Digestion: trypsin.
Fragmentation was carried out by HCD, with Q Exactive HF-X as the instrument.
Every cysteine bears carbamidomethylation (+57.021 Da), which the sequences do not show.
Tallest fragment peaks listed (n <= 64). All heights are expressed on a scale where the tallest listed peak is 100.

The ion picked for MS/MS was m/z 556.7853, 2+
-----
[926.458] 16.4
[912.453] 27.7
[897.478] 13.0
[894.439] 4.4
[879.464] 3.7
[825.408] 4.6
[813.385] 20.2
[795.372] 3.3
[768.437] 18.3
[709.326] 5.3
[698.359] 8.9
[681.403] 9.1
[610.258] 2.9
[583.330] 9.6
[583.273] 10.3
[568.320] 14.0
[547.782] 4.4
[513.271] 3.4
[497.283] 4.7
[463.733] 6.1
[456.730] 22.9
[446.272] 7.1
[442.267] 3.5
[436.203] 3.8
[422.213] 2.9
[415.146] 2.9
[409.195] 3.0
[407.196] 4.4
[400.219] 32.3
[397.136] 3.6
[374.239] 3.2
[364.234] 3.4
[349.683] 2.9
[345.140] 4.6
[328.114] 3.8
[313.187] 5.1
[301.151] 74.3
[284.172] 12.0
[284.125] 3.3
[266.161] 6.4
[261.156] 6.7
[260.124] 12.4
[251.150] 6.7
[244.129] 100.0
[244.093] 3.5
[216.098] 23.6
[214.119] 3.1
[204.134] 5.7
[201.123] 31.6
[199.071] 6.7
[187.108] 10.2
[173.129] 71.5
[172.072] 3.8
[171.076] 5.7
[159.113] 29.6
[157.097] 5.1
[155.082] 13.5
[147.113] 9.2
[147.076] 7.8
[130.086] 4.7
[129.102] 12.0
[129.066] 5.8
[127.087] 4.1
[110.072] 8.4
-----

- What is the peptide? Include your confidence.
  TNESLANVHK
How sure: fairly high, 90%

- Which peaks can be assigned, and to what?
  110.072: imm. H
129.102: y1-H2O
130.086: y1-NH3
147.113: y1
199.071: b2-NH3
216.098: b2
266.161: y2-H2O
284.172: y2
328.114: b3-NH3
345.140: b3
415.146: b4-NH3
497.283: y4
547.782: p-H2O^2+
568.320: y5
681.403: y6
768.437: y7
879.464: y8-H2O
897.478: y8

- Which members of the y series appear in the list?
  y1, y2, y4, y5, y6, y7 and y8.

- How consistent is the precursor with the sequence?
  The computed m/z is 556.7884; the error is therefore -5.5 ppm.

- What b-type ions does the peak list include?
  b2 and b3.